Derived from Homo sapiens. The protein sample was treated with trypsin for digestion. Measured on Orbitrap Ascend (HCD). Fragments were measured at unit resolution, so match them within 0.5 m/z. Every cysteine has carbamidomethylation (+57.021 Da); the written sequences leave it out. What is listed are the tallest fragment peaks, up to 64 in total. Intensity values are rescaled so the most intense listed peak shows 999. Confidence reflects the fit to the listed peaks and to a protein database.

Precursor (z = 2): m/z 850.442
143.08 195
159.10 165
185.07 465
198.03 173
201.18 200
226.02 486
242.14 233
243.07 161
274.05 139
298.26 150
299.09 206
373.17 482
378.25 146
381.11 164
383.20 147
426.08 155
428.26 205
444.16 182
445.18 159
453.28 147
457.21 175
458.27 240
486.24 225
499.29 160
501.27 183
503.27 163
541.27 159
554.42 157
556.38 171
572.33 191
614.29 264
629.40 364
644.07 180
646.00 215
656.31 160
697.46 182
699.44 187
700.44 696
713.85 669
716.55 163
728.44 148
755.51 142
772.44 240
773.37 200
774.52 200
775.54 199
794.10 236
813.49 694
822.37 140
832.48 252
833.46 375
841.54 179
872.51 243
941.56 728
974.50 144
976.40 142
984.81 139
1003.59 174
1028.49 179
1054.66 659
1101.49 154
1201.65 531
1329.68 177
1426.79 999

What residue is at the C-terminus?
R (arginine).

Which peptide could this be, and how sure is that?
LCPQFLQLASANTAR(+10)
ID confidence: 0.99

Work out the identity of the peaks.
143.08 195 unknown
159.10 165 unknown
185.07 465 y1
198.03 173 unknown
201.18 200 unknown
226.02 486 unknown
242.14 233 unknown
243.07 161 unknown
274.05 139 b2
298.26 150 unknown
299.09 206 unknown
373.17 482 unknown
378.25 146 unknown
381.11 164 unknown
383.20 147 unknown
426.08 155 unknown
428.26 205 unknown
444.16 182 unknown
445.18 159 unknown
453.28 147 y4-18
457.21 175 unknown
458.27 240 unknown
486.24 225 unknown
499.29 160 b4
501.27 183 unknown
503.27 163 unknown
541.27 159 unknown
554.42 157 unknown
556.38 171 unknown
572.33 191 unknown
614.29 264 unknown
629.40 364 y6
644.07 180 unknown
646.00 215 unknown
656.31 160 unknown
697.46 182 unknown
699.44 187 unknown
700.44 696 y7
713.85 669 y13(2+)
716.55 163 unknown
728.44 148 unknown
755.51 142 unknown
772.44 240 unknown
773.37 200 unknown
774.52 200 unknown
775.54 199 unknown
794.10 236 y14(2+)
813.49 694 y8
822.37 140 unknown
832.48 252 unknown
833.46 375 unknown
841.54 179 parent-18(2+)
872.51 243 unknown
941.56 728 y9
974.50 144 unknown
976.40 142 unknown
984.81 139 unknown
1003.59 174 unknown
1028.49 179 unknown
1054.66 659 y10
1101.49 154 unknown
1201.65 531 y11
1329.68 177 y12
1426.79 999 y13

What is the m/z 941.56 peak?
Peak at m/z 941.56, assigned y9: the last 9 residues (QLASANTAR), charge 1+.

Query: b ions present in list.
b2 and b4.

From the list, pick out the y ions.
y1, y6, y7, y8, y9, y10, y11, y12, y13 and y14.

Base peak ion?
The ion observed at m/z 1426.79 is y13. It represents the last 13 residues (PQFLQLASANTAR), charge 1+.